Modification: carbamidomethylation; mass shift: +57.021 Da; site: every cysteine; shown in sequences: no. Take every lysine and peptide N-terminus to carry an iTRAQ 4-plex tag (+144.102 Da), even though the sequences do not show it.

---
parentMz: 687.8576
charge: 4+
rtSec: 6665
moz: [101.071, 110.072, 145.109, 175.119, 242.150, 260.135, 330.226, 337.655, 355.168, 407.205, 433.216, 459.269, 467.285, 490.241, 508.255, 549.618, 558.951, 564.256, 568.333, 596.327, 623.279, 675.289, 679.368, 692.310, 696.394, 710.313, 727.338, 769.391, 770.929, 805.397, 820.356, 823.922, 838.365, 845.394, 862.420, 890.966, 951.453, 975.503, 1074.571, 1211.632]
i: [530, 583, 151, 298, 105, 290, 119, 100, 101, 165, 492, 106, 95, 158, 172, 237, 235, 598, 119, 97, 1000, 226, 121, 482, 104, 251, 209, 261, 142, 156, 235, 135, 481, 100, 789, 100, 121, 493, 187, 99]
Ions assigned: 101.071 = Imm-Q | 110.072 = Imm-H | 145.109 = whole tag | 175.119 = y1 | 242.150 = internal QL | 260.135 = b1 | 330.226 = internal GK | 337.655 = y6-H2O++ | 407.205 = b2 | 433.216 = y4 | 459.269 = internal EGK | 467.285 = internal GKH | 490.241 = b3-H2O | 508.255 = b3 | 558.951 = b12+++ | 564.256 = y5 | 596.327 = internal EGKH | 623.279 = b4 | 675.289 = y6-NH3 | 692.310 = y6 | 710.313 = b5 | 769.391 = b11++ | 770.929 = y13++ | 805.397 = y7 | 820.356 = b6-H2O | 838.365 = b6 | 845.394 = y8-NH3 | 862.420 = y8 | 890.966 = y15-NH3++ | 951.453 = b7 | 975.503 = y9 | 1074.571 = y10 | 1211.632 = y11
Rank 1: DFTDSQLQEGKHVIGLQMGSNR
Confidence: high
Mods: only the fixed ones
Chemical formula: C111[13C]6H190N34[15N]2O38S
Mass error: +3.9 ppm
Intensity explained: 90%
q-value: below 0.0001
From protein: Transgelin (Tagln, P37804)
Neutral mass: 2747.401 Da

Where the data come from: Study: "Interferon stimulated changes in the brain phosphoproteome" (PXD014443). The sample was obtained from Mus musculus. Experimental condition: material: primary astrocytes; extract: singly phosphorylated peptides; fraction: 2. Protease used: trypsin. Which instrument? Q Exactive.